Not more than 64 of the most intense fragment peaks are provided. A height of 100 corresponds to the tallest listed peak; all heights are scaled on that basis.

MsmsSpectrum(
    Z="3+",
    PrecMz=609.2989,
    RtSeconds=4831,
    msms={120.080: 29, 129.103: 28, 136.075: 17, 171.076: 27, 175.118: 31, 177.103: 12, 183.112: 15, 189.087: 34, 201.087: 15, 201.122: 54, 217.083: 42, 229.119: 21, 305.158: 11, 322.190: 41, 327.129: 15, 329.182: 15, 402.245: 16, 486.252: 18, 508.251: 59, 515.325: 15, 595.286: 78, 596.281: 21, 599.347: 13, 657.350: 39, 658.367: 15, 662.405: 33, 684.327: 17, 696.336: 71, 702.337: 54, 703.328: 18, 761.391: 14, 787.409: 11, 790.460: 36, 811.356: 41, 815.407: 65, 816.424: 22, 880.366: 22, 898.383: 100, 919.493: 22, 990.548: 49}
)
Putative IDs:
#1 TDLEKDIISDTSGEFR: very strong, 99%
Chemical formula: C77H124N20O31
Precursor mass error: +0.4 ppm
Share of listed intensity explained: 62%
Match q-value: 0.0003
Protein match: Annexin A2 (Anxa2, Q07936)
Species: Rattus norvegicus
Observed mass: 1824.875 Da
Explained peaks: 898.383 = y8 | 595.286 = y5 | 696.336 = y6 | 815.407 = b7 | 508.251 = y4 | 201.122 = int(IS) | 702.337 = b6 | 217.083 = b2 | 322.190 = y2 | 811.356 = y7 | 189.087 = a2 | 175.118 = y1 | 120.080 = immonium F | 880.366 = y8-H2O | 229.119 = int(DL) | 684.327 = b6-H2O | 183.112 = int(IS-H2O) | 305.158 = y2-NH3

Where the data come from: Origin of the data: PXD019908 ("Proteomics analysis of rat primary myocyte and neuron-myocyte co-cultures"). The sample was taken from Rattus norvegicus. Sample details: material: neonatal cardiomyocyte and sympathetic neuron co-culture cells; treatment: co-culture with sympathetic stellate neurons. Proteins were cut into peptides with trypsin. Spectra were acquired on Q Exactive.